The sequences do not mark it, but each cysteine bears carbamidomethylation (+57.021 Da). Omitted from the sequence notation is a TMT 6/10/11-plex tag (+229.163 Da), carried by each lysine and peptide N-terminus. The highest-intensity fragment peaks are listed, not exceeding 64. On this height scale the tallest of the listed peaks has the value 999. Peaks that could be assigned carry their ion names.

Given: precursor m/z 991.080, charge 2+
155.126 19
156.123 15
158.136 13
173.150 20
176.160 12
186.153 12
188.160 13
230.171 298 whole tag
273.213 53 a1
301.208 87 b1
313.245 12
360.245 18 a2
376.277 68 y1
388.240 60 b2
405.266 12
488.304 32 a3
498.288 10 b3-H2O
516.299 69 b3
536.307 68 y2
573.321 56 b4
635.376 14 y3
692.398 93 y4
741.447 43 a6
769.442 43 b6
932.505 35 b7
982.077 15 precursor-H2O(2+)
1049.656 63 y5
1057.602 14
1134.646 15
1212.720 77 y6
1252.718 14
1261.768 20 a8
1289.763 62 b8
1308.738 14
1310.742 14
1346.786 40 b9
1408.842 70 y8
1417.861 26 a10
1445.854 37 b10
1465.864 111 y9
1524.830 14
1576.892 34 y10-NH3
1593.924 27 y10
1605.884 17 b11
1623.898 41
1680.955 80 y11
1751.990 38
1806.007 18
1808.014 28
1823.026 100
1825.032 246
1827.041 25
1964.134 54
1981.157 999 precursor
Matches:
- ASQGPVYKGVCK, 0.99
Modified residues: only the fixed ones; Elemental formula: C80[13C]12H152N19[15N]3O23S; Monoisotopic mass: 1980.1435 Da; Share of listed intensity explained: 78%; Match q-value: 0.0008; Taxon: Homo sapiens

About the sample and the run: Material from Homo sapiens was analysed. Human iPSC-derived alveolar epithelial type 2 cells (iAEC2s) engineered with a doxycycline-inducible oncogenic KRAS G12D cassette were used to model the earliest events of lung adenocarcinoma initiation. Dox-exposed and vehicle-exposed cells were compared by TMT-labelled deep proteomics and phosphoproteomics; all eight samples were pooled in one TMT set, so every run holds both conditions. Conditions of this sample: strain: iPSC line with NKX2-1 GFP and SFTPC tdTomato reporters; material: iPSC-derived alveolar epithelial type 2 cells; genotype: doxycycline-inducible KRAS G12D in AAVS1; extract: whole proteome; tmt mix: doxycycline vs vehicle. Protease for the digest: trypsin. The measurements were made on Q Exactive HF-X. These are deconvoluted peaks, so an ion of higher charge, the precursor included, can appear at its 1+ m/z.